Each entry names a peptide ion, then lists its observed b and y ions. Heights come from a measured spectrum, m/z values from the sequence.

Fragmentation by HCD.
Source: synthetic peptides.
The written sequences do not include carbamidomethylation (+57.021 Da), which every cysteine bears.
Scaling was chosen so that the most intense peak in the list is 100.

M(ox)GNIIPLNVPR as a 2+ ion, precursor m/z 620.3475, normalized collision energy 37
175.119	2	y1
205.064	31	b2
272.172	10	y2
319.107	29	b3
348.214	3	y6^2
371.240	3	y3
432.191	19	b4
485.283	4	y4
598.367	3	y5
695.420	100	y6
808.504	26	y7
921.588	11	y8
1035.631	3	y9
1092.652	3	y10

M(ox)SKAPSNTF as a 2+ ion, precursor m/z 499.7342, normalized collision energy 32
166.086	100	y1
235.075	17	b2
267.134	50	y2
363.170	32	b3
366.671	10	b7^2
417.195	15	b8^2
434.207	67	b4
531.260	5	b5
565.262	9	y5
618.292	34	b6
732.334	67	b7
764.394	8	y7
833.382	17	b8
851.426	5	y8

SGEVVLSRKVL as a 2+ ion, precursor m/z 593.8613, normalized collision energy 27
145.061	10	b2
231.170	13	y2
274.103	71	b3
359.265	5	y3
373.172	54	b4
407.779	9	y7^2
457.313	25	y8^2
472.240	24	b5
478.780	11	b9^2
515.366	5	y4
521.835	12	y9^2
528.314	100	b10^2
550.345	8	y10^2
602.398	42	y5
672.356	3	b7
715.482	57	y6
814.551	59	y7
828.457	4	b8
913.619	12	y8
956.552	14	b9

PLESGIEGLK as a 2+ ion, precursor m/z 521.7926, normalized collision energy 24
147.113	6	y1
211.144	45	b2
317.218	8	y3
340.187	18	b3
427.219	5	b4
446.261	3	y4
473.266	3	y9^2
484.240	1	b5
559.345	2	y5
597.324	1	b6
616.366	8	y6
703.398	31	y7
726.367	2	b7
783.388	2	b8
832.441	100	y8
896.472	2	b9
945.525	34	y9